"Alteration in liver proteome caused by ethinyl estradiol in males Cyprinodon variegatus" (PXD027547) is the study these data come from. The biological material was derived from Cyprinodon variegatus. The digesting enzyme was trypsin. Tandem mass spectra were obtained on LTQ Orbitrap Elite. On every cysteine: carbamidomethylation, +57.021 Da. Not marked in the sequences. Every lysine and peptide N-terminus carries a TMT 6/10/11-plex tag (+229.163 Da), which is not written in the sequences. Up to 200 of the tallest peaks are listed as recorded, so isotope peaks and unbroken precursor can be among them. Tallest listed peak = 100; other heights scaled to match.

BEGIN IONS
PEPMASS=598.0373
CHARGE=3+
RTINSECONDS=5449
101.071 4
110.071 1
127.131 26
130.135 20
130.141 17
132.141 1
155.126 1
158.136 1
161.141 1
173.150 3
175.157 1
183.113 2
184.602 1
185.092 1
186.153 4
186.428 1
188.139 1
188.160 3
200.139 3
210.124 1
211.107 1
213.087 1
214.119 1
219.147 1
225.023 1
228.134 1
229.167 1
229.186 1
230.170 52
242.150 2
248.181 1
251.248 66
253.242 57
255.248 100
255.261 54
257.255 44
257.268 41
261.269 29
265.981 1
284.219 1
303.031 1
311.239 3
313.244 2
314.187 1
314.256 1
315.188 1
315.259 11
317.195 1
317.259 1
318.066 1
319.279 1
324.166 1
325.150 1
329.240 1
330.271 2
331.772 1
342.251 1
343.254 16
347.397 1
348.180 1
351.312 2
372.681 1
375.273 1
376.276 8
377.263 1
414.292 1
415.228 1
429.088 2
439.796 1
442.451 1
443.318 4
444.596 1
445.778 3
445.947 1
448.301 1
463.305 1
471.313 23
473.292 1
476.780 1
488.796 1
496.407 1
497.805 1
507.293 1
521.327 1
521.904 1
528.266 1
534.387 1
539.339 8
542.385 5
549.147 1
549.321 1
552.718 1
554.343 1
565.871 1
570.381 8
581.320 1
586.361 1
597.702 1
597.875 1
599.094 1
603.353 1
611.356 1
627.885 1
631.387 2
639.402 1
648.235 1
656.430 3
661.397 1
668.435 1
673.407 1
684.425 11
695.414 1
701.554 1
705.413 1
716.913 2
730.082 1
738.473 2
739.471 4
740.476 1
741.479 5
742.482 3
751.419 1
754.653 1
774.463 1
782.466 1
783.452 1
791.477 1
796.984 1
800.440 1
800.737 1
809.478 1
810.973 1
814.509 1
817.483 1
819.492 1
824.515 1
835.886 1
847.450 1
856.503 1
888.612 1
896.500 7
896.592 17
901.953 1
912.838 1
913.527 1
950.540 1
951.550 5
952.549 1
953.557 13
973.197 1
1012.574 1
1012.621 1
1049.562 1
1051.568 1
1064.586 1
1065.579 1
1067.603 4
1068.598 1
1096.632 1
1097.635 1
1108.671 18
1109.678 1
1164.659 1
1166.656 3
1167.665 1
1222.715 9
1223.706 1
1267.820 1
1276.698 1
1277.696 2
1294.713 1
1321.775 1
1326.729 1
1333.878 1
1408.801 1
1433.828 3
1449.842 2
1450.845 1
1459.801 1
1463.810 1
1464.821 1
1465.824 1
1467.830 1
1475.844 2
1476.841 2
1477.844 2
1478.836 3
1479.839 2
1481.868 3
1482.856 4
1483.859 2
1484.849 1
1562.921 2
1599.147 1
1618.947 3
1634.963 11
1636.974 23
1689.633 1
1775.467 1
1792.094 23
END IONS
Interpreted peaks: cleaved tag 230.17, tag reporter 127.13, precursor 1792.09, b2 471.31, tag reporter 130.14, y5 1108.67, y3 896.59, tag reporter 130.14, b1 343.25, a1 315.26, b4 684.43, y6 1222.72, y1 376.28, y2 539.34, b3 570.38, b6 896.50, a3 542.39, a2 443.32, imm. Q 101.07, a4 656.43, y8 1449.84, y8-NH3++ 716.91, y5 M+1 1109.68, y7 1321.78, y8 M+1 1450.85, y7++ 661.40, y2-H2O 521.33, y6-NH3++ 603.35, y4-NH3++ 497.81
Assignment: LQVNPDKYK (prob. 99%)
Chemical formula: C74[13C]12H141N16[15N]3O21 | Explained intensity: 33% | Bonds covered: 7 of 8 | Source protein: Solute carrier family 25 member 3 (A0A3Q2DGA7) | Protein positions: 84-92 | Precursor neutral mass: 1791.090 Da